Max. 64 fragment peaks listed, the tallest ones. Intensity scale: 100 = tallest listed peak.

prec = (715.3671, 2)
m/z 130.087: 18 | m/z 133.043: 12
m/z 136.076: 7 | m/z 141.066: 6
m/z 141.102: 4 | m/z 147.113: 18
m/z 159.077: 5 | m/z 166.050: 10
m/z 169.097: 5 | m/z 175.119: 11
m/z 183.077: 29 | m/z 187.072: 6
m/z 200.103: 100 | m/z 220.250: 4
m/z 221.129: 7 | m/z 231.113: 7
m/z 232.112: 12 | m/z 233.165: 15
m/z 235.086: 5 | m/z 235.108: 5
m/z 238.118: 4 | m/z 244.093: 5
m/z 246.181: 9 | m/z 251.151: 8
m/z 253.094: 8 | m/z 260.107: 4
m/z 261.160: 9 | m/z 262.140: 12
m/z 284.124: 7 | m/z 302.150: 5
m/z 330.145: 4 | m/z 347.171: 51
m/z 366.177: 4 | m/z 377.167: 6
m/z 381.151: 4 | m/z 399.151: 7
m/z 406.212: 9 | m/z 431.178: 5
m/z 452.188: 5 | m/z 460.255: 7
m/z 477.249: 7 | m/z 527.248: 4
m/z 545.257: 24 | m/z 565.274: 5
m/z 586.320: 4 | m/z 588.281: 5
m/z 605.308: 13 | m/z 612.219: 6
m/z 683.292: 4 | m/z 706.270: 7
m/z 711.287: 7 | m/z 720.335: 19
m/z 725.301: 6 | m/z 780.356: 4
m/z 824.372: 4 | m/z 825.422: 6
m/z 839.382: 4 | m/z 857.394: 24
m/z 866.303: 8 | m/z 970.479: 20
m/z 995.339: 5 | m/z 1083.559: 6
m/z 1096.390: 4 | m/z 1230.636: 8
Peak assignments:
- 147.11: y1 +K
- 246.18: y2 +V
- 406.21: y3 +C[+57.0215]
- 477.25: y4 +A
- 605.31: y5 +Q
- 720.34: y6 +D
- 857.39: y7 +H
- 970.48: y8 +L
- 1083.56: y9 +I
- 1230.64: y10 +F
- 200.10: b2 +AQ
- 347.17: b3 +F
- 460.26: b4 +I
- 825.42: b7 +LHD
- 130.09: y1-NH3
- 588.28: y5-NH3
- 839.38: y7-H2O
- 183.08: b2-NH3
- 330.15: b3-NH3
- 232.11: int(C[+57.0215]V-CO)
- 233.17: int(FI-CO)
- 244.09: int(DQ)
- 251.15: int(LH)
- 253.09: int(HD)
- 260.11: int(C[+57.0215]V)
- 261.16: int(FI)
- 366.18: int(LHD)
- 381.15: int(HDQ)
- 452.19: int(HDQA)
- 133.04: imm C(cam)
Top hit: AQFILHDQAC[+57.0215]VK
Assignment confidence: 99%
Modifications: carbamidomethylation on C10 | Precursor mass error: +0.9 ppm | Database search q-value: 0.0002 | From protein: Complement C3 (C3, F7BTW7) | Neutral mass: 1428.720 Da

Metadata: Biological source: Equus caballus. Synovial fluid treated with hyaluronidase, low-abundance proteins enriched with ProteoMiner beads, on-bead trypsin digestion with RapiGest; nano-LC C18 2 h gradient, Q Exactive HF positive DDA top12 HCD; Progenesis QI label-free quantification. The sample: material: synovial fluid; health: healthy; collection: post mortem, abattoir; extract: ProteoMiner low-abundance protein enrichment, on-bead tryptic digest. Peptides were generated by digestion with trypsin.